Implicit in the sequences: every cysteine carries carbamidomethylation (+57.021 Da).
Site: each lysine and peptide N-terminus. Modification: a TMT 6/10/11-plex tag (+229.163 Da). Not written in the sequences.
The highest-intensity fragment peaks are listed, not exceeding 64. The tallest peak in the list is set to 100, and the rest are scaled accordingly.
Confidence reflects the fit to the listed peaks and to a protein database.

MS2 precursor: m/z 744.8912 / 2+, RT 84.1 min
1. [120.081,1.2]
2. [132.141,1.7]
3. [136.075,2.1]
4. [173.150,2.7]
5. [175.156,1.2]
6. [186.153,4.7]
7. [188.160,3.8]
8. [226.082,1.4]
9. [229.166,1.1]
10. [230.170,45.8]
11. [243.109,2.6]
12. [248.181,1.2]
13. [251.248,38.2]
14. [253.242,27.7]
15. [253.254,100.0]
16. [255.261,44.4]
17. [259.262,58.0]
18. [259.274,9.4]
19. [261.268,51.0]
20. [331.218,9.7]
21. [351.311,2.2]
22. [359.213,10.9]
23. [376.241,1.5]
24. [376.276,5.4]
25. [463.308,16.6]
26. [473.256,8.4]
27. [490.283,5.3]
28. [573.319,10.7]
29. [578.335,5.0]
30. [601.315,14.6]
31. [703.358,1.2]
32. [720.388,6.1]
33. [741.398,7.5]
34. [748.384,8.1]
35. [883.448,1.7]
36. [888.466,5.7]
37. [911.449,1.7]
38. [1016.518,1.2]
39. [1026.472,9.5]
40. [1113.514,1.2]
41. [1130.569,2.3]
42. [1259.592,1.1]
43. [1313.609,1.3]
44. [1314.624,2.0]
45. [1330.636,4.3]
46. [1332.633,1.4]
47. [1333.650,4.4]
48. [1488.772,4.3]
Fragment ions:
- y1, 376.276
- y2, 463.308
- y3, 578.335
- y4, 741.398
- y5, 888.466
- y6, 1016.518
- y7, 1130.569
- b1, 359.213
- b2, 473.256
- b3, 601.315
- b4, 748.384
- b5, 911.449
- b6, 1026.472
- b7, 1113.514
- a1, 331.218
- a3, 573.319
- a4, 720.388
- a5, 883.448
- p, 1488.772
- imm. F, 120.081
- imm. Y, 136.075
- cleaved tag, 230.170
Putative IDs:
  ENQFYDSK | confident, 99%
PTMs: only the fixed ones
Mass error: +1.1 ppm
Intensity explained: 32%
Taxon: Mytilus galloprovincialis
Precursor neutral mass: 1487.768 Da
Order not fixed by the main ion series: none

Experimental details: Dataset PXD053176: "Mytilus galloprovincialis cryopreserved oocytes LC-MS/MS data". The biological material was derived from Mytilus galloprovincialis. Recorded for this sample: material: oocytes; multiplexed conditions: seawater control, DMSO 1.5 M, ethylene glycol 1.5 M, each cryoprotectant with flash freezing or monitored slow freezing; fraction: 3. Protease: trypsin. Recorded on LTQ Orbitrap Elite.